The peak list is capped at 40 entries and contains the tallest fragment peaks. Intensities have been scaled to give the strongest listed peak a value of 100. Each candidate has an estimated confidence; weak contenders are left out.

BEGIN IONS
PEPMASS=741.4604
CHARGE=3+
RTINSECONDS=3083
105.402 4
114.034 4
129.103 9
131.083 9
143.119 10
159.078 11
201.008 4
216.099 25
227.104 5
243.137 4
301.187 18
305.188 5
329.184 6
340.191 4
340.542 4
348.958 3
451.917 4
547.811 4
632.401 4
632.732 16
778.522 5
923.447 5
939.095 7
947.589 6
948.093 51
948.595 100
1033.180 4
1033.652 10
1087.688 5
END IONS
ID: SAGIPELLELLKEKLGIIGTK
Certainty: low, 60%
Close rivals: other, low, 40%
Neutral mass: 2221.359 Da
Matched peaks:
  129.103 y1-H2O
  131.083 a2
  159.078 b2
  216.099 b3
  301.187 a4
  305.188 y3
  329.184 b4
  947.589 y17++

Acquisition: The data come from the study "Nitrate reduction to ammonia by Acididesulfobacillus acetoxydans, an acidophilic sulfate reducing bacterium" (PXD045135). Sampled organism(s): Acididesulfobacillus acetoxydans. Conditions of this sample: strain: DSM 29876; material: cells; medium: anoxic basal medium with glycerol and yeast extract; time: mid-exponential phase; treatment: nitrate as electron acceptor (20 mM nitrate). The digest was prepared with trypsin. Spectra from Orbitrap Exploris 480, fragmentation method HCD.